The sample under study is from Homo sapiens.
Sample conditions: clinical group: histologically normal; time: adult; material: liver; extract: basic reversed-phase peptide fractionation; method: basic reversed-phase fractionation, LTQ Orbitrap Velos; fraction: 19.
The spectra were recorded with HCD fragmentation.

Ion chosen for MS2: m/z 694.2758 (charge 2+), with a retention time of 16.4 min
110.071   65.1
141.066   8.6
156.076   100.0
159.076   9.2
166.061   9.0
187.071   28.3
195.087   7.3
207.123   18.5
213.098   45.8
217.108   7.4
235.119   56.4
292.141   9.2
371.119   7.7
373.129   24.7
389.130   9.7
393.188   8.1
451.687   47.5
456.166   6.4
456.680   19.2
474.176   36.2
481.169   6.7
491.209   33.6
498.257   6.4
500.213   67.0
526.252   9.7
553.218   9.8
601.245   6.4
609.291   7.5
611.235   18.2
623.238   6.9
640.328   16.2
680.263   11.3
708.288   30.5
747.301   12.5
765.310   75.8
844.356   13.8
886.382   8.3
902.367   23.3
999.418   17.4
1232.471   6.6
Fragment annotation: 156.076 (y1), 213.098 (y2), 373.129 (y3), 474.176 (y4), 611.235 (y5), 708.288 (y6), 765.310 (y7), 902.367 (y8), 451.687 (y8++), 999.418 (y9), 500.213 (y9++), 601.245 (y11++), 187.071 (b2), 389.130 (b4), 623.238 (b6), 680.263 (b7), 1232.471 (b12), 195.087 (y2-H2O), 456.166 (y4-H2O), 747.301 (y7-H2O), 491.209 (y9-H2O++), 371.119 (b4-H2O), 159.076 (a2), 207.123 (int. PH-CO), 235.119 (int. PH), 292.141 (int. PHG), 393.188 (int. GPHT), 526.252 (int. PHGPH), 553.218 (int. PHTC(cam)G), 110.071 (immonium H)
Ranked matches:
1. ADSDPHGPHTC(cam)GH [99%]
Modifications: carbamidomethylation on C11; Matched intensity: 89%; Bond coverage: 10 of 12; Protein match: Glycerate kinase (GLYCTK, Q8IVS8); Measured neutral mass: 1386.537 Da; Stretches of unproven order: A1-D2, S3-D4